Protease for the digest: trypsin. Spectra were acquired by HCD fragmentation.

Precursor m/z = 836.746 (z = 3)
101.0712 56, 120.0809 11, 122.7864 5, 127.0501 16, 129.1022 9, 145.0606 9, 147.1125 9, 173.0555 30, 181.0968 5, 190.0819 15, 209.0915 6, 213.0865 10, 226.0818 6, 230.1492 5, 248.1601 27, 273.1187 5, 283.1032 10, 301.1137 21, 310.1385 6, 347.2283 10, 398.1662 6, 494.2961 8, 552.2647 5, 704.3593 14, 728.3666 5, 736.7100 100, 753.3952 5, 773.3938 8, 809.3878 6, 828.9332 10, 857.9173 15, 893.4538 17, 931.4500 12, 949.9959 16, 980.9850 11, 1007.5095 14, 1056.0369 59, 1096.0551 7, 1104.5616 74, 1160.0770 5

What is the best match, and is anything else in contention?
GDQPPDIEFQIRDMLMQFVTK [0.99]

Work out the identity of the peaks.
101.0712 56 imm Q, 120.0809 11 imm F, 122.7864 5 none, 127.0501 16 none, 129.1022 9 y(1)-H2O, 145.0606 9 a(2), 147.1125 9 y(1), 173.0555 30 b(2), 181.0968 5 none, 190.0819 15 none, 209.0915 6 none, 213.0865 10 int(PD), 226.0818 6 none, 230.1492 5 y(2)-H2O, 248.1601 27 y(2), 273.1187 5 a(3), 283.1032 10 b(3)-H2O, 301.1137 21 b(3), 310.1385 6 int(PPD), 347.2283 10 y(3), 398.1662 6 b(4), 494.2961 8 y(4), 552.2647 5 int(PPDIE), 704.3593 14 none, 728.3666 5 none, 736.7100 100 y(18)³⁺, 753.3952 5 y(6), 773.3938 8 none, 809.3878 6 none, 828.9332 10 y(13)²⁺, 857.9173 15 none, 893.4538 17 y(14)²⁺, 931.4500 12 none, 949.9959 16 y(15)²⁺, 980.9850 11 none, 1007.5095 14 y(16)²⁺, 1056.0369 59 y(17)²⁺, 1096.0551 7 y(18)-NH3²⁺, 1104.5616 74 y(18)²⁺, 1160.0770 5 y(19)-NH3²⁺